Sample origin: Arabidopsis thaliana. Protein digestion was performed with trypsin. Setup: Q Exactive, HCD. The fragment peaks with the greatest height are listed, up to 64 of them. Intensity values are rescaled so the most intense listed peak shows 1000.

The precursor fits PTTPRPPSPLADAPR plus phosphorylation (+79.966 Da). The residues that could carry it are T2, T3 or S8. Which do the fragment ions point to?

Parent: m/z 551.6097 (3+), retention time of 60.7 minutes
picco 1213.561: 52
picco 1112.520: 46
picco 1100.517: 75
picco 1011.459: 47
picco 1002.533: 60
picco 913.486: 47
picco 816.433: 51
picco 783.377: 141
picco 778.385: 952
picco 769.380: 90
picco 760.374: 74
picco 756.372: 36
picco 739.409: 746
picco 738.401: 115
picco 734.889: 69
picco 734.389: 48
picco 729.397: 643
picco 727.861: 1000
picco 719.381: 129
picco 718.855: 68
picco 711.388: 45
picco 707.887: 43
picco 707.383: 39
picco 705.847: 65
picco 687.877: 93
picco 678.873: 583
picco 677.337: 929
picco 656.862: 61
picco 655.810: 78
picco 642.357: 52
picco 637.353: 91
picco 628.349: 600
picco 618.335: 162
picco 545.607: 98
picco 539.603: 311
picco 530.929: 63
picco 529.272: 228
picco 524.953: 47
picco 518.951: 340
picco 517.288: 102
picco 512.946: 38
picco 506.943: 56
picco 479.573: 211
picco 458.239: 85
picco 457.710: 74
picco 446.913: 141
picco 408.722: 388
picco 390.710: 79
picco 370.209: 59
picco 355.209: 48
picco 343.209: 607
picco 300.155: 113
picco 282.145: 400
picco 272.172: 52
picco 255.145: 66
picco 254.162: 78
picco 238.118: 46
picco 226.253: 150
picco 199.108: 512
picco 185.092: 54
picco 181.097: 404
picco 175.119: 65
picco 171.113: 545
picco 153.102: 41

The modification is assigned to S8: PTTPRPPS(ph)PLADAPR. There is a fit between b(3) at 300.155, y(12)^2 at 677.337 and y(10) at 1100.517 and S8, and none between b(3) at 300.155, y(12)^2 at 677.337 and y(10) at 1100.517 and T3. Modification at S8 explains b(2) at 199.108, y(12)^2 at 677.337 and y(13)^2 at 727.861; modification at T2 does not.

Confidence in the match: 99%
Peaks accounted for: 727.86 is y(13)^2; 778.39 is y(14)^2; 677.34 is y(12)^2; 739.41 is y(7); 729.40 is b(7)-H2O; 343.21 is y(3); 628.35 is y(12)-H3PO4^2; 678.87 is y(13)-H3PO4^2; 171.11 is a(2); 199.11 is b(2); 181.10 is b(2)-H2O; 282.15 is b(3)-H2O; 408.72 is b(8)-H3PO4^2; 518.95 is precursor-H3PO4^3; 529.27 is y(5); 300.16 is b(3); 545.61 is precursor-H2O^3; 769.38 is y(14)-H2O^2; 458.24 is y(4); 655.81 is b(12)^2; 254.16 is y(2)-H2O; 1100.52 is y(10); 457.71 is b(8)^2; 718.86 is y(13)-H2O^2; 255.15 is y(2)-NH3; 175.12 is y(1); 1002.53 is y(10)-H3PO4; 370.21 is y(7)^2; 272.17 is y(2); 642.36 is y(6); 816.43 is b(8)-H3PO4; 355.21 is internal TPR; 913.49 is b(9)-H3PO4; 1011.46 is b(9)